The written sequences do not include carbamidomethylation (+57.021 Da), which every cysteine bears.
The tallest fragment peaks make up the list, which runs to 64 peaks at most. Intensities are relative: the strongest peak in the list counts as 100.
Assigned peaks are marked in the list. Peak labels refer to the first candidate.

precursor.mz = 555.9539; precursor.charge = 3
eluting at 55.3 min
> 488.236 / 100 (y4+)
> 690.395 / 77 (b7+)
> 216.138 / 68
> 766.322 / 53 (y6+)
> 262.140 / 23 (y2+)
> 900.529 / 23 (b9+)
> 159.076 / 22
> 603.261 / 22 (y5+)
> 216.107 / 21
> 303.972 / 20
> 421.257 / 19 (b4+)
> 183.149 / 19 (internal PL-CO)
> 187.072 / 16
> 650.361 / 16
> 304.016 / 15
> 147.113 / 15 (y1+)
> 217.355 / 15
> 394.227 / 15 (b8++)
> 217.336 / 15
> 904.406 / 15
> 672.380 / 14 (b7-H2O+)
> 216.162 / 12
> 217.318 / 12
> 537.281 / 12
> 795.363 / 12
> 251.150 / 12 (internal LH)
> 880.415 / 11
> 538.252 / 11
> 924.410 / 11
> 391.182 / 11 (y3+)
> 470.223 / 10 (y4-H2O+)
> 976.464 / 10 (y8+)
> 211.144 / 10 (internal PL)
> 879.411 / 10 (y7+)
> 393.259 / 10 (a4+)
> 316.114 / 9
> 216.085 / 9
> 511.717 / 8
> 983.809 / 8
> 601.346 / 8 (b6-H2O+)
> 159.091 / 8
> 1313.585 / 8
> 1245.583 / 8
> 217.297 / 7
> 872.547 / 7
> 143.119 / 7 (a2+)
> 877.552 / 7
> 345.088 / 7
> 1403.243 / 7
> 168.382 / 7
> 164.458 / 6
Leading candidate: AVLHPTAPLYDPEDK - 99%
Explained intensity: 53% | Backbone bonds with an ion: 9 of 14 | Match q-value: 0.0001 | From protein: Mitochondrial Rho GTPase 2 (rhot2, Q32LU1) | Observed mass: 1664.840 Da | Stretches of unproven order: A1-H4, P5-A7

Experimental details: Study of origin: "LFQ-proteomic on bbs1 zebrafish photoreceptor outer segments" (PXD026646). Organism(s): Danio rerio. Experimental condition: material: photoreceptor outer segments (retina); genotype: bbs1 knockout; time: adult, 5 months; extract: sucrose gradient enriched outer segments. Enzymatic digestion was performed using trypsin. Fragmentation was carried out by HCD, with Q Exactive HF as the instrument.